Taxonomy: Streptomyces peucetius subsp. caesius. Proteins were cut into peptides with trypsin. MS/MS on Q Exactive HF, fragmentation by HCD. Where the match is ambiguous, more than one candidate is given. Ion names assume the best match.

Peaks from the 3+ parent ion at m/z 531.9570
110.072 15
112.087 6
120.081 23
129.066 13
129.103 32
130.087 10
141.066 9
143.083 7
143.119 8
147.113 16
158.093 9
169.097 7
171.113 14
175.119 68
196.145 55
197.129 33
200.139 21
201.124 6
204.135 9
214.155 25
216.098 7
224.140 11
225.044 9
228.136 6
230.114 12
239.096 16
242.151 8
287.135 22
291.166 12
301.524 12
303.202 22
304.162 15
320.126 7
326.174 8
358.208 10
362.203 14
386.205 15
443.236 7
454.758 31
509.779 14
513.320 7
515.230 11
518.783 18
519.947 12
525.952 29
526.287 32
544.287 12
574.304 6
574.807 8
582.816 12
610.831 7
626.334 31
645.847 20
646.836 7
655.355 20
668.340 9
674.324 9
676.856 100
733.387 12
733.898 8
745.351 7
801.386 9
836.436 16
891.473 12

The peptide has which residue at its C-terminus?
Arginine [R].

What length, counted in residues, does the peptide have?
The peptide is 15 residues long.

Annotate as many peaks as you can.
| m/z | ion |
|---|---|
| 175.12 | y1 +R |
| 655.36 | y7 |
| 454.76 | y9^2+ +PR |
| 626.33 | y12^2+ +SQQ |
| 676.86 | y13^2+ +T |
| 242.15 | b2 +QL |
| 518.78 | b9^2+ |
| 582.82 | b11^2+ +AG |
| 158.09 | y1-17 |
| 891.47 | y9-17 |
| 224.14 | b2-18 |
| 326.17 | b3-17 |
| 668.34 | b6-18 |
| 509.78 | b9-18^2+ |
| 574.30 | b11-17^2+ |
| 214.16 | a2 |
| 525.95 | precursor-18^3+ |
| 526.29 | precursor-17^3+ |
| 129.07 | AG internal |
| 169.10 | PA internal |
| 216.10 | SQ internal |
| 112.09 | Imm-R-17 |
| 574.81 | b11-17^2+ iso1 |

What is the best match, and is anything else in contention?
QLTSQQPRPAGPGTR
ID confidence: 99%

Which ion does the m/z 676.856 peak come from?
m/z 676.856 is assigned as y13^2+, that is, the last 13 residues (TSQQPRPAGPGTR), charge 2+.

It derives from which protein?
PLP-dependent aminotransferase family protein (OGH68_05795, A0ABY6I215), residues 16 to 30.

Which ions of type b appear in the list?
b2, b9 and b11.